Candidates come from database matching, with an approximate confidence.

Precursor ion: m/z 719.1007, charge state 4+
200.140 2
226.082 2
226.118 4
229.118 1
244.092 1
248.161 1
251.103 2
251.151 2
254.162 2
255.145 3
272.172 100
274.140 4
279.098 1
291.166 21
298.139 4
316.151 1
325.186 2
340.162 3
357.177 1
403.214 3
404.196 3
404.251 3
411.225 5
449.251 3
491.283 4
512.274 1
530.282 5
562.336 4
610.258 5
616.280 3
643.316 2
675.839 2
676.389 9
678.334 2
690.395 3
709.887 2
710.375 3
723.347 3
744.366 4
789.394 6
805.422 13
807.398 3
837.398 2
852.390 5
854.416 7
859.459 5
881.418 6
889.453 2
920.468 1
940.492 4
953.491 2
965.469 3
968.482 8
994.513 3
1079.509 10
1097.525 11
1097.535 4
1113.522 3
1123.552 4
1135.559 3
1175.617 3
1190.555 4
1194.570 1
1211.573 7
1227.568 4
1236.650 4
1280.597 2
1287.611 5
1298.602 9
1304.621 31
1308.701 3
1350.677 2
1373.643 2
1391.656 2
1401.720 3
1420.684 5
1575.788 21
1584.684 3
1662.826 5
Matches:
  TPIHLQDYENSPQNIELHTQQDPR, 99%
Modified residues: none | Formula: C123H189N37O43 | Calculated mass: 2872.3740 Da | Mass error: -0.1 ppm | Intensity explained: 55% | Bond coverage: 15 of 23 | Species: Nematostella vectensis | Measured neutral mass: 2872.374 Da | Residues the ladder does not order: T1-H4, P12-Q13, N14-I15, Q20-D22, P23-R24
Peak identities: 226.118 = internal PQ | 244.092 = internal QD | 251.103 = internal DY-CO | 251.151 = internal IH | 254.162 = y2-H2O | 255.145 = y2-NH3 | 272.172 = y2 | 279.098 = internal DY | 340.162 = internal PQN | 357.177 = internal LQD | 403.214 = b7^2 | 449.251 = b4 | 562.336 = b5 | 643.316 = y5 | 675.839 = y11^2 | 690.395 = b6 | 744.366 = y6 | 805.422 = b7 | 881.418 = y7 | 940.492 = a8 | 968.482 = b8 | 994.513 = y8 | 1079.509 = b9-H2O | 1097.525 = b9 | 1123.552 = y9 | 1211.573 = b10 | 1280.597 = b11-H2O | 1298.602 = b11 | 1350.677 = y11 | 1575.788 = y13 | 1662.826 = y14

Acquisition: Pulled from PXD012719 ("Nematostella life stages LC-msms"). This sample is of Nematostella vectensis origin. The sample was digested using trypsin. For these measurements the instrument was Q Exactive. Fragment peaks have been charge-reduced to 1+ wherever their charge could be determined.